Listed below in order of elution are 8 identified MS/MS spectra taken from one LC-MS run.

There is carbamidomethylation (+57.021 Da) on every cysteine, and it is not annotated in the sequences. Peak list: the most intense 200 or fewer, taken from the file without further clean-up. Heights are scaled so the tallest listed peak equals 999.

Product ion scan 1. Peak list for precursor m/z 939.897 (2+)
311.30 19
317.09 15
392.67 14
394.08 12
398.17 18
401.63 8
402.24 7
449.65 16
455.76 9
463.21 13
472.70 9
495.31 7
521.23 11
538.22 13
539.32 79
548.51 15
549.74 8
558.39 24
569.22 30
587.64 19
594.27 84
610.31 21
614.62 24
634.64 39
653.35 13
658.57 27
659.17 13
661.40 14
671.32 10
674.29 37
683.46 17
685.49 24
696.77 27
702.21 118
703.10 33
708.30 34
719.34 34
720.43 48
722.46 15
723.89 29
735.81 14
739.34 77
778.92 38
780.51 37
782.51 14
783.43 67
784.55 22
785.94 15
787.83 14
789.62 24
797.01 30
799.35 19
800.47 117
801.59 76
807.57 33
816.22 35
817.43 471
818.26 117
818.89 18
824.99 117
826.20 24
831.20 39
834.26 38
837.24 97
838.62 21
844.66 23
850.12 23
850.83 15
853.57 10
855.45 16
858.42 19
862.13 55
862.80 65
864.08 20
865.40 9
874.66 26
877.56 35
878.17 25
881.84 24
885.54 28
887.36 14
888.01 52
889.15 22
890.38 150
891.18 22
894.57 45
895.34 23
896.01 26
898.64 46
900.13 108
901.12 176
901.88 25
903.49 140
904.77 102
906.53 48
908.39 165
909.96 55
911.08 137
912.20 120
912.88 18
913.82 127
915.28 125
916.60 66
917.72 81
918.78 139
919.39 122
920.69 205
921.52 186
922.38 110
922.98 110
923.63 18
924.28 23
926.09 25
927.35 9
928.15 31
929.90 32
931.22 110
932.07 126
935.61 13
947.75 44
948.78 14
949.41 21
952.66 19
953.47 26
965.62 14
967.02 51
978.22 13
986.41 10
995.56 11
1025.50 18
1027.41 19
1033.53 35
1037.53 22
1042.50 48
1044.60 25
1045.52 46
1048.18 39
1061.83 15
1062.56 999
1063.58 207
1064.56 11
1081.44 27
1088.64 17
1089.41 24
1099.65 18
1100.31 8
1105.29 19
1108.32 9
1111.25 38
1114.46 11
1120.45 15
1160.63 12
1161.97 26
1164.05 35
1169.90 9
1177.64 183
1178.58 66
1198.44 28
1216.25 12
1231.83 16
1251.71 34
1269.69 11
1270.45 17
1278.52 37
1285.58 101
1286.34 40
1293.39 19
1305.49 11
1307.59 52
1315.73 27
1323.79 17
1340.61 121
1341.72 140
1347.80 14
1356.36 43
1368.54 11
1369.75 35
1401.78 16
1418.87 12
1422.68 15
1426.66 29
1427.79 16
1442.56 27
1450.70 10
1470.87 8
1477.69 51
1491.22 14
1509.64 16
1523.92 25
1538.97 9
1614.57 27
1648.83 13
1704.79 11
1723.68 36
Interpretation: VMGNHYDPQNETTCGR (almost certain, 99%)
Formula: C75H115N25O28S2
Annotated peaks:
- b5, 539.32
- y5, 594.27
- a6, 674.29
- y12^2, 739.34
- b7-NH3, 800.47
- b7-NH3 isotope, 801.59
- b7, 817.43
- b7 isotope, 818.26
- y14^2, 824.99
- y7, 837.24
- y15^2, 890.38
- prec-H2O^2, 931.22
- b9, 1042.50
- y9-H2O, 1044.60
- y9-NH3, 1045.52
- y9, 1062.56
- y9 isotope, 1063.58
- y10, 1177.64
- y10 isotope, 1178.58
- b11, 1285.58
- y11, 1340.61
- y12, 1477.69

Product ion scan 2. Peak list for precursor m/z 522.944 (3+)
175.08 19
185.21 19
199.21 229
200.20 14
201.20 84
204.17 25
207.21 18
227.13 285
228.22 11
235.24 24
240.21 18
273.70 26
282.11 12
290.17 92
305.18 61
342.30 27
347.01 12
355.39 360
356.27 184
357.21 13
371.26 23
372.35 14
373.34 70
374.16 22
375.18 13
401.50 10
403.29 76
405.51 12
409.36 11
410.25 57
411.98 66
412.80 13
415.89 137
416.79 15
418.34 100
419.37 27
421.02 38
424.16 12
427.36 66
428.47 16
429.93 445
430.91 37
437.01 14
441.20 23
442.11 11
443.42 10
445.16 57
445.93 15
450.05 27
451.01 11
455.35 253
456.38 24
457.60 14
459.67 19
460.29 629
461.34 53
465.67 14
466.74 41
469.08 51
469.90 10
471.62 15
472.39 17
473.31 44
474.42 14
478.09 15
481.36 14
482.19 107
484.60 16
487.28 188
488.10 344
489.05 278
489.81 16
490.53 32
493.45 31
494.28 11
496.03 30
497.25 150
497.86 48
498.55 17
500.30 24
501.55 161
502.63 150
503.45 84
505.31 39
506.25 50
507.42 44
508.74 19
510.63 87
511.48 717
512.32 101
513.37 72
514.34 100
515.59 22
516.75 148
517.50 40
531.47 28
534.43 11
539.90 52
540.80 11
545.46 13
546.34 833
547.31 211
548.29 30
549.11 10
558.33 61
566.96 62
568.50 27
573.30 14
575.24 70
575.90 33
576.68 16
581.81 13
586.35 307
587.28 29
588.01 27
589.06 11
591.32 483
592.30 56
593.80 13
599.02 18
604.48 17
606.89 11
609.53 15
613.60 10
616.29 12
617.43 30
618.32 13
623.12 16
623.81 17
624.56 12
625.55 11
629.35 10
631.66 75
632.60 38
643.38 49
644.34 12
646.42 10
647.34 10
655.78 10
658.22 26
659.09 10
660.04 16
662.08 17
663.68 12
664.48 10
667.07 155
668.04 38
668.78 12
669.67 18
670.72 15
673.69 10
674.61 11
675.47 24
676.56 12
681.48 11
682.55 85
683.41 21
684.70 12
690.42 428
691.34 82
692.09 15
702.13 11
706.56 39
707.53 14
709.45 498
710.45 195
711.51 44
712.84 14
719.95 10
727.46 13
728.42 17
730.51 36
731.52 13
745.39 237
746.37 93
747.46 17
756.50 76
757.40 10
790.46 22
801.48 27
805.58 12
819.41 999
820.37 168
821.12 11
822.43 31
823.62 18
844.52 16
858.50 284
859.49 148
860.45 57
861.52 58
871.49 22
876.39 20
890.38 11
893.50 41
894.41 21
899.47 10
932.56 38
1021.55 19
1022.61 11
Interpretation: KLEEMNLYGAITGK (almost certain, 99%)
Formula: C69H115N17O22S
Protein's organism: Eubacterium limosum
Annotated peaks:
- y2, 204.17
- y3, 305.18
- y7^2, 355.39
- b3, 371.26
- y4, 418.34
- y4 isotope, 419.37
- b7^2, 429.93
- b4-H2O, 482.19
- b4, 500.30
- b8^2, 511.48
- y6, 546.34
- y6 isotope, 547.31
- b12^2, 682.55
- y7, 709.45
- y7 isotope, 710.45
- b6, 745.39
- b6 isotope, 746.37
- y8, 822.43
- y8 isotope, 823.62
- b7, 858.50
- b7 isotope, 859.49

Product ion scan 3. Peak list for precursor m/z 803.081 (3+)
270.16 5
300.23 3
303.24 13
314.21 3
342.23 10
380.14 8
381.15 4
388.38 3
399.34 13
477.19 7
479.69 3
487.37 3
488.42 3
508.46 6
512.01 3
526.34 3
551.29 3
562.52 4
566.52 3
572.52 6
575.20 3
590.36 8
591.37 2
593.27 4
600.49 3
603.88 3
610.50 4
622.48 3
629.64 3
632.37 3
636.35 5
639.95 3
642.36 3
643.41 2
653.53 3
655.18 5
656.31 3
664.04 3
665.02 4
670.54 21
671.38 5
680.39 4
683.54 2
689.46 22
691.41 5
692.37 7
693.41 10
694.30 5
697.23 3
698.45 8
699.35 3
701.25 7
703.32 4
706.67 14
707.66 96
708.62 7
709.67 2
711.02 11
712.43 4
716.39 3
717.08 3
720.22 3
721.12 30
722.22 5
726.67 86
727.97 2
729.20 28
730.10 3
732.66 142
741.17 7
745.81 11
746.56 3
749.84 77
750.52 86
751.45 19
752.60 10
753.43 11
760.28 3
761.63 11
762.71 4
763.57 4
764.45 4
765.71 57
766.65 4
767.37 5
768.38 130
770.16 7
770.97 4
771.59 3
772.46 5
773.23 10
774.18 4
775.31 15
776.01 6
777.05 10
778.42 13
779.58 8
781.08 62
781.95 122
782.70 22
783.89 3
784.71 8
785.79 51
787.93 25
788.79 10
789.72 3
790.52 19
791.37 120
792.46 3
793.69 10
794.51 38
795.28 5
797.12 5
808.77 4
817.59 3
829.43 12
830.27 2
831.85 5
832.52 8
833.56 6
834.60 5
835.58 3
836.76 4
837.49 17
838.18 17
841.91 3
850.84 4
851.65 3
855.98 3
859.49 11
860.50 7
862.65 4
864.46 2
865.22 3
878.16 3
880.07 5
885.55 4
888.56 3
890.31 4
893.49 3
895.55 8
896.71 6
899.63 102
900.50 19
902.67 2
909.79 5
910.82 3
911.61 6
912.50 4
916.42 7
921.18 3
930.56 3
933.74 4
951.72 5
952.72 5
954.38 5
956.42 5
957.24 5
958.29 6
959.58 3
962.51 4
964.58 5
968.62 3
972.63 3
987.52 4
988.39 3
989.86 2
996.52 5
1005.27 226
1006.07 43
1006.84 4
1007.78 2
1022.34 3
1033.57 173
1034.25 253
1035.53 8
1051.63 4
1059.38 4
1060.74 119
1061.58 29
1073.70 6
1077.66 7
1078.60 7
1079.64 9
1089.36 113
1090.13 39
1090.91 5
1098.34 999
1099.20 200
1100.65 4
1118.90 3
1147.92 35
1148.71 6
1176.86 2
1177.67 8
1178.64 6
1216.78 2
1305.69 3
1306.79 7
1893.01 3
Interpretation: IVEGPNPLMAELGAGGPATDVDKR (highly likely, 90%)
Formula: C103H171N29O35S
Annotated peaks:
- y20^3, 670.54
- b7, 707.66
- b7 isotope, 708.62
- y15^2, 729.20
- y22^3, 732.66
- y23^3, 765.71
- y16^2, 794.51
- y18^2, 899.63
- y20^2, 1005.27
- y21^2, 1033.57
- y22-H2O^2 or y22-NH3^2, 1089.36
- y22^2, 1098.34
- y23^2, 1147.92

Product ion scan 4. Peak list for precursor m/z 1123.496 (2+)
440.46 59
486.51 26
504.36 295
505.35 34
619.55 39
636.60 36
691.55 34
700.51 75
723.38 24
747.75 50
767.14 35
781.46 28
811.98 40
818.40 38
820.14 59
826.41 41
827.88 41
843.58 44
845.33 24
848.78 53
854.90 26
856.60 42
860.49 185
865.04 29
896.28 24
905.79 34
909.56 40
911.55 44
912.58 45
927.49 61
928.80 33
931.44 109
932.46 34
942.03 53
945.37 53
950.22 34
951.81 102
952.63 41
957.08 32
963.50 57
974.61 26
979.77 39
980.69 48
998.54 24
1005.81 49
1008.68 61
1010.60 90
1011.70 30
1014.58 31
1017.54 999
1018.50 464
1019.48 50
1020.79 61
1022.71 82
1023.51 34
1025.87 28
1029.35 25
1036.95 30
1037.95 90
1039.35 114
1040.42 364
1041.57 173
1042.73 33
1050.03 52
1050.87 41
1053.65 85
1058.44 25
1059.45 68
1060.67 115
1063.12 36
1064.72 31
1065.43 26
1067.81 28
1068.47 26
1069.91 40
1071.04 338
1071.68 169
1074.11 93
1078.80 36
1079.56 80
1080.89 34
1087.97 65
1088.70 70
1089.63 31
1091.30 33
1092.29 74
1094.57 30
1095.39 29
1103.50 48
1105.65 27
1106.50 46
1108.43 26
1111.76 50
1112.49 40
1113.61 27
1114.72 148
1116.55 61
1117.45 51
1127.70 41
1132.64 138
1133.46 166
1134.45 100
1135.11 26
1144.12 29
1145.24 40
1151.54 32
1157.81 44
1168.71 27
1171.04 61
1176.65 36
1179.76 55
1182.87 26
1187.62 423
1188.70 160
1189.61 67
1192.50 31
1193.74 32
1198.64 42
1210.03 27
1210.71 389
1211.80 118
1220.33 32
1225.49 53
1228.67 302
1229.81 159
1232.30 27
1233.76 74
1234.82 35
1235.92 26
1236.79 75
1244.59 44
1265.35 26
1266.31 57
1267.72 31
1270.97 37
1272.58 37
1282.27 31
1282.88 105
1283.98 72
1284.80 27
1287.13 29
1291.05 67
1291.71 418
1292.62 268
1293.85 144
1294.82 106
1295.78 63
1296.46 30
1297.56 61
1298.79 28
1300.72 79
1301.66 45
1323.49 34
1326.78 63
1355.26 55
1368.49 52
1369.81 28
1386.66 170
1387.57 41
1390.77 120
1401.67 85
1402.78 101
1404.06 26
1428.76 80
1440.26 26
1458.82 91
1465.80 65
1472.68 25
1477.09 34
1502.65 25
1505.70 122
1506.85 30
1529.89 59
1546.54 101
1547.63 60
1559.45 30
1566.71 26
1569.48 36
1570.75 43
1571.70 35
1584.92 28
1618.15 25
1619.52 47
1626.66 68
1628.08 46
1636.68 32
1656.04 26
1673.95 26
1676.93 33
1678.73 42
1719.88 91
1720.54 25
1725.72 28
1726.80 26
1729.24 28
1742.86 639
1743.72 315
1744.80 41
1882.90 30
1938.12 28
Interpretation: M[Oxidation]SEYTLDCLGEACPVPLM[Oxidation]K (almost certain, 99%)
Formula: C94H152N22O33S4
Annotated peaks:
- y4, 504.36
- y4 isotope, 505.35
- y6, 700.51
- b6-H2O, 723.38
- y7, 860.49
- y8, 931.44
- y8 isotope, 932.46
- y9, 1060.67
- prec-H2O^2, 1114.72
- b11-H2O, 1297.56
- b12, 1386.66
- b12 isotope, 1387.57
- y12, 1390.77
- y13, 1505.70
- y13 isotope, 1506.85
- b13, 1546.54
- b13 isotope, 1547.63
- y15, 1719.88
- b15, 1742.86
- b15 isotope, 1743.72
- y16, 1882.90

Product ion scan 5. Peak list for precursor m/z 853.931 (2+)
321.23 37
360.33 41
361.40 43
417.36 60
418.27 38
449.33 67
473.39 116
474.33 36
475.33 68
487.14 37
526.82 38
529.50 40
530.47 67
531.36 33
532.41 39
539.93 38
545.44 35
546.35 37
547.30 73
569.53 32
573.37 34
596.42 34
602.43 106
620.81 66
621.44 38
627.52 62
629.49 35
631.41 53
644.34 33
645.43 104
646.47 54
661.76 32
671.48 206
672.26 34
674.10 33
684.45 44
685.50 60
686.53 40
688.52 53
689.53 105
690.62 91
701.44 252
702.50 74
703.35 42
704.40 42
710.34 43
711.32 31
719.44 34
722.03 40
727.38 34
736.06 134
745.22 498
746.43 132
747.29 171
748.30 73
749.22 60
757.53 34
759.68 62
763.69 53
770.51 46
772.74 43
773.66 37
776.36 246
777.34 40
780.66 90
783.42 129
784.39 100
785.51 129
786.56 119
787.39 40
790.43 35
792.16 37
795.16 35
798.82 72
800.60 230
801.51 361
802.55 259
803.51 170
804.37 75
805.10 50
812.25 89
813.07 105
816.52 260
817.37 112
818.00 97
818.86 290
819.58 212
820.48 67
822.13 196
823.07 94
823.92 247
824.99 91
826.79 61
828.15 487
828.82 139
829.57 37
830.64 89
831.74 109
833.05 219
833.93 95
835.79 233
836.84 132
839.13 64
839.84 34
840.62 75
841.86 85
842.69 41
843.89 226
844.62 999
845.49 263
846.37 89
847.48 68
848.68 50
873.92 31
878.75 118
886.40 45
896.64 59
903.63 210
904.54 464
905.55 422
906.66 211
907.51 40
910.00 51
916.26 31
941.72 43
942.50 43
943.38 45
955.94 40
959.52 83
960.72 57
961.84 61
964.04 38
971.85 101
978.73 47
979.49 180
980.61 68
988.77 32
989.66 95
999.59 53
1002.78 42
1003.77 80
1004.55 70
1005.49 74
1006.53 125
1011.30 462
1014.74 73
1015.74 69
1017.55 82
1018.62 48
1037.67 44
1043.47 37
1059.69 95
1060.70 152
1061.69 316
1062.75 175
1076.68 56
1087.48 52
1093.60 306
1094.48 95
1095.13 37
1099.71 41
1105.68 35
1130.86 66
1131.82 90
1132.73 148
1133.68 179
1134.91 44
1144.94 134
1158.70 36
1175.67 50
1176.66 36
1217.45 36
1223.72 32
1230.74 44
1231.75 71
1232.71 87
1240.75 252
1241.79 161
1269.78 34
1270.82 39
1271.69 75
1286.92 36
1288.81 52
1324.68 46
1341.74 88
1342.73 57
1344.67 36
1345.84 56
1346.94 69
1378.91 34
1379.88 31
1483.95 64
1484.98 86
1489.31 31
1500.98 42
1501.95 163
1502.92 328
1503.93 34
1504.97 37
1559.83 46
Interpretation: FAFTFNYDVEGLKR (almost certain, 99%)
Formula: C81H115N19O22
Annotated peaks:
- b4-H2O, 449.33
- y4, 473.39
- y4 isotope, 474.33
- b5-H2O, 596.42
- y5, 602.43
- y11^2, 671.48
- y6, 701.44
- y6 isotope, 702.50
- b6-H2O, 710.34
- y12^2, 745.22
- y13^2, 780.66
- y7, 816.52
- y7 isotope, 817.37
- prec-H2O^2, 844.62
- y8, 979.49
- y8 isotope, 980.61
- b8, 1006.53
- b9-H2O, 1087.48
- y9, 1093.60
- y9 isotope, 1094.48
- b9, 1105.68
- y10, 1240.75
- y10 isotope, 1241.79
- y11, 1341.74
- y11 isotope, 1342.73
- y13, 1559.83

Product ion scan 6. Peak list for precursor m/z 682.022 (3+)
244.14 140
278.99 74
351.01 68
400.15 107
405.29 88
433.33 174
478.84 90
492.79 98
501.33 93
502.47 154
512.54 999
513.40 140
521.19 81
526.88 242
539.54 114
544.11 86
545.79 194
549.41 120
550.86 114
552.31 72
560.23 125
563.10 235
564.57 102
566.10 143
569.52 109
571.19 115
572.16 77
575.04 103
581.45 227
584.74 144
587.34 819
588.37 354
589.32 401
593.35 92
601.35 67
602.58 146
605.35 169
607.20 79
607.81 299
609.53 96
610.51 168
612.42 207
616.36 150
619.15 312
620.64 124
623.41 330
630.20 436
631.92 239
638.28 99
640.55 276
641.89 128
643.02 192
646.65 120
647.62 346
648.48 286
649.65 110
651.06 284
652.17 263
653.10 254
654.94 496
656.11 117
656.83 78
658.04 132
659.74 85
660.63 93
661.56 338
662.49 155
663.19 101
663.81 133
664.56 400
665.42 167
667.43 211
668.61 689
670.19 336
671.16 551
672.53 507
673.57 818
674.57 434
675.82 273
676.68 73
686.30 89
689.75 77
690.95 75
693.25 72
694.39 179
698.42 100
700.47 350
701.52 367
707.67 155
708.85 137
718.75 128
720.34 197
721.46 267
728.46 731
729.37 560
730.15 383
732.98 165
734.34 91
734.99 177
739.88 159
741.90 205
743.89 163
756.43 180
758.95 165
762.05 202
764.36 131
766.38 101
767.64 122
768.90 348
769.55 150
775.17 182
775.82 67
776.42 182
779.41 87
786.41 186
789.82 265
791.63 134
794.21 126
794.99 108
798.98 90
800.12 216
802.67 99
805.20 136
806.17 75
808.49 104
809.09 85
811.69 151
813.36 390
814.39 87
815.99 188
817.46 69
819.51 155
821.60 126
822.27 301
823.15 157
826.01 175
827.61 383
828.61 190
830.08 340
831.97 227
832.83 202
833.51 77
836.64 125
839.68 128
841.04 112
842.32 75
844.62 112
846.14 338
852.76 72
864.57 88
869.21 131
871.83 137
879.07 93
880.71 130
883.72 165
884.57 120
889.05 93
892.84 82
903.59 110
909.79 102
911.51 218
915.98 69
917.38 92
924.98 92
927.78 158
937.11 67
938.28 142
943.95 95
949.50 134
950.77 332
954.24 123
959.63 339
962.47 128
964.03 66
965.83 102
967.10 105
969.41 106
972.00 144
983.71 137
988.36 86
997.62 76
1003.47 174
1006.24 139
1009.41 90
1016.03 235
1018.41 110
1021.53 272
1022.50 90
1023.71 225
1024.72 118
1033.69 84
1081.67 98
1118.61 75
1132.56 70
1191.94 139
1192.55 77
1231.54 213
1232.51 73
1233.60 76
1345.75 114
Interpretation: EDGSSISEDTPLLIPLVMK (almost certain, 99%)
Formula: C89H150N20O32S
Protein's organism: Eubacterium limosum
Annotated peaks:
- y6^2, 351.01
- y9^2, 512.54
- y10^2, 563.10
- y5, 587.34
- y5 isotope, 588.37
- b6, 589.32
- b12-H2O^2, 607.20
- b12^2, 616.36
- y11^2, 620.64
- y6, 700.47
- y13^2, 728.46
- b15-H2O^2, 768.90
- b8, 805.20
- b8 isotope, 806.17
- y7, 813.36
- y7 isotope, 814.39
- b10, 1021.53
- b10 isotope, 1022.50
- y9, 1023.71
- y9 isotope, 1024.72
- b11, 1118.61
- b12, 1231.54
- b12 isotope, 1232.51

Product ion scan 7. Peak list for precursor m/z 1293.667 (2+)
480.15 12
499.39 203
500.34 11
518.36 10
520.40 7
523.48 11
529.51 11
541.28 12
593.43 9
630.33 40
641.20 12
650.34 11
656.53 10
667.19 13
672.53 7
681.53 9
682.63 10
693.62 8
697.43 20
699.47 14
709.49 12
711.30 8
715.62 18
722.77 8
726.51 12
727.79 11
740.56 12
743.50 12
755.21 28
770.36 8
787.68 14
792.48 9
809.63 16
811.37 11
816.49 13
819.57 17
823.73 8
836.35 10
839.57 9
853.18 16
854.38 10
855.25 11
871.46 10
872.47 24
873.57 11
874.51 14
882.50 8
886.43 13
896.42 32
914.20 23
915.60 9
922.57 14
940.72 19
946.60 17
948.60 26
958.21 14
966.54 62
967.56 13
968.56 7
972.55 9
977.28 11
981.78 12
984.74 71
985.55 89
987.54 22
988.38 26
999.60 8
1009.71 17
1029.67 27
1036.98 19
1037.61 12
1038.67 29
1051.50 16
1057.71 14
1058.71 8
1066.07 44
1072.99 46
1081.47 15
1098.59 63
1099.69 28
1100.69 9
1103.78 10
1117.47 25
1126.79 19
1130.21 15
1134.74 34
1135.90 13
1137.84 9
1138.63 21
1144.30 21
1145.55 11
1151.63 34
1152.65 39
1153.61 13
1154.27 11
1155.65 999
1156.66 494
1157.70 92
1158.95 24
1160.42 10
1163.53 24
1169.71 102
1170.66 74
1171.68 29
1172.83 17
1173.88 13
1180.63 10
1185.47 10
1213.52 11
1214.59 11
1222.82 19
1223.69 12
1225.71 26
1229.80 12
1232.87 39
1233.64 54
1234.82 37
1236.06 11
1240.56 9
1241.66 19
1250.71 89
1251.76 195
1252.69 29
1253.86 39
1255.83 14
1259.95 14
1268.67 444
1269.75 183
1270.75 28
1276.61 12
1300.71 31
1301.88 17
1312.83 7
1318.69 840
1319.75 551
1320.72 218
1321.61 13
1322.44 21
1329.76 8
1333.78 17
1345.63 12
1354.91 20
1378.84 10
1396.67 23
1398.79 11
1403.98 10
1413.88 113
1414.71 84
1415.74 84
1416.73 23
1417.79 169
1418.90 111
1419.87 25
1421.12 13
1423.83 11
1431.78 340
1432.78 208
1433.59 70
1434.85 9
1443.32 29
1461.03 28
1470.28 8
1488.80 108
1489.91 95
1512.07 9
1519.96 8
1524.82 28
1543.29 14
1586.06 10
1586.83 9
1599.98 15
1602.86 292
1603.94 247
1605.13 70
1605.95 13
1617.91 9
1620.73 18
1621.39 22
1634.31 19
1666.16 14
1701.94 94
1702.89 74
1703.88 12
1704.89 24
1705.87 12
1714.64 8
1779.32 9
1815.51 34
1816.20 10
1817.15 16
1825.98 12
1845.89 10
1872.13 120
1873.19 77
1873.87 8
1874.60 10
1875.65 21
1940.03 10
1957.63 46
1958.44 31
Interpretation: AADALSWGLVNAVYPADELMPAALK (almost certain, 99%)
Formula: C118H184N28O35S
Annotated peaks:
- y5, 499.39
- y5 isotope, 500.34
- y6, 630.33
- b7-H2O, 697.43
- y8, 872.47
- y8 isotope, 873.57
- b10-H2O, 966.54
- b10-H2O isotope, 967.56
- y9, 987.54
- y19^2, 1029.67
- b11, 1098.59
- b11 isotope, 1099.69
- y11-NH3, 1138.63
- b12-H2O, 1151.63
- b12-NH3, 1152.65
- b12-NH3 isotope, 1153.61
- y11, 1155.65
- y11 isotope, 1156.66
- b12, 1169.71
- b12 isotope, 1170.66
- b13-H2O, 1250.71
- b13-NH3, 1251.76
- b13-NH3 isotope, 1252.69
- b13, 1268.67
- b13 isotope, 1269.75
- y12-H2O, 1300.71
- y12-H2O isotope, 1301.88
- y12, 1318.69
- y12 isotope, 1319.75
- b14-H2O, 1413.88
- y13, 1417.79
- y13 isotope, 1418.90
- b14, 1431.78
- b14 isotope, 1432.78
- y14, 1488.80
- y14 isotope, 1489.91
- y15, 1602.86
- y15 isotope, 1603.94
- y16, 1701.94
- y16 isotope, 1702.89
- y18, 1872.13
- y18 isotope, 1873.19

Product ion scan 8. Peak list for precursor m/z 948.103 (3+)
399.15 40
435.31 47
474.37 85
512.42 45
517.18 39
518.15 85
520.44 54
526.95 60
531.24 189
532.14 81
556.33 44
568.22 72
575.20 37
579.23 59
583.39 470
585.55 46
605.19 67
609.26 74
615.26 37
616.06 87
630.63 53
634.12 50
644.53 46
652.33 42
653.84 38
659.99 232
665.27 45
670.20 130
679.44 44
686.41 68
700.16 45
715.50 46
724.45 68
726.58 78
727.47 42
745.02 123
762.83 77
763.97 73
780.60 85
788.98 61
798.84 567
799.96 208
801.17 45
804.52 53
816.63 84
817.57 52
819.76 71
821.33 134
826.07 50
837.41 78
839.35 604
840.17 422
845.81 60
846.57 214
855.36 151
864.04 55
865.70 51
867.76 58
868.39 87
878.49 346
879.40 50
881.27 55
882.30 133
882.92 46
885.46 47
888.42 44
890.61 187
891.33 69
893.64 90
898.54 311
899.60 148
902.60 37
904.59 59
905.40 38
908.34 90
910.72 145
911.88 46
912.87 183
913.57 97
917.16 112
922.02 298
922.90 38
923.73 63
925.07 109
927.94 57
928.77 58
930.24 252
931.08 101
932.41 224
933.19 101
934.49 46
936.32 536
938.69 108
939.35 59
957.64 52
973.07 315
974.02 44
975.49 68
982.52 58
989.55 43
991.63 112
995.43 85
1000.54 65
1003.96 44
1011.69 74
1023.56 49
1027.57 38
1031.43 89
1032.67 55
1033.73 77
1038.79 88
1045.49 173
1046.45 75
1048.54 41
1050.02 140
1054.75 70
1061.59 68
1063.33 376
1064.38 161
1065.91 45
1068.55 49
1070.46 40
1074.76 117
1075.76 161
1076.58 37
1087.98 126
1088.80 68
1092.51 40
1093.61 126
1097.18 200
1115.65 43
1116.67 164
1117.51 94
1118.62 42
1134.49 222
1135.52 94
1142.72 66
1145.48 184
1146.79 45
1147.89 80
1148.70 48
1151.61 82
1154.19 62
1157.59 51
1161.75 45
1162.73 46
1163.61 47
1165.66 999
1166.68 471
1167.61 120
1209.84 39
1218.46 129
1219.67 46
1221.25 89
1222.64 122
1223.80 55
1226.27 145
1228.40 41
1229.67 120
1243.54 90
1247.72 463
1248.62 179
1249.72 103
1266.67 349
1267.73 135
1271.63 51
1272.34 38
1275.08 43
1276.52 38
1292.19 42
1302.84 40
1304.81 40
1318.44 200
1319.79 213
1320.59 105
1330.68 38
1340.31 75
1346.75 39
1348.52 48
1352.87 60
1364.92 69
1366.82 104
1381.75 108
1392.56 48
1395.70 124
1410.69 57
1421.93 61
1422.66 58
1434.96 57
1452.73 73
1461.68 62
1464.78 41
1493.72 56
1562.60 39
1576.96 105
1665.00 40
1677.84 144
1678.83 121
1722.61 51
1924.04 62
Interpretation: ESGDFDADLIALAEETPGIVEDYMNK (highly likely, 90%)
Formula: C123H188N28O47S
Protein's organism: Eubacterium limosum
Annotated peaks:
- b5-H2O, 518.15
- y10^2, 583.39
- b13^2, 659.99
- y5, 670.20
- y14^2, 798.84
- b8, 837.41
- b16^2, 839.35
- y15^2, 855.36
- y16^2, 890.61
- y7, 898.54
- y7 isotope, 899.60
- b9-H2O, 932.41
- b19^2, 973.07
- b10-H2O, 1045.49
- b10-H2O isotope, 1046.45
- b10, 1063.33
- b10 isotope, 1064.38
- y9, 1068.55
- b11, 1134.49
- b11 isotope, 1135.52
- y10, 1165.66
- y10 isotope, 1166.68
- b23^2, 1226.27
- b12-H2O, 1229.67
- b12, 1247.72
- b12 isotope, 1248.62
- y11, 1266.67
- y11 isotope, 1267.73
- y12, 1395.70
- b16, 1677.84
- b16 isotope, 1678.83

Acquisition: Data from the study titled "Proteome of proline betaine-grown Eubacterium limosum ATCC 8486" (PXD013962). The sample derives from Eubacterium limosum. Recorded for this sample: strain: ATCC 8486; material: cells; medium: defined medium with 50 mM proline betaine; treatment: growth substrate proline betaine. Proteins were digested with trypsin. Recorded on Orbitrap Fusion. Fragment masses are of low resolution, good to about 0.5 m/z.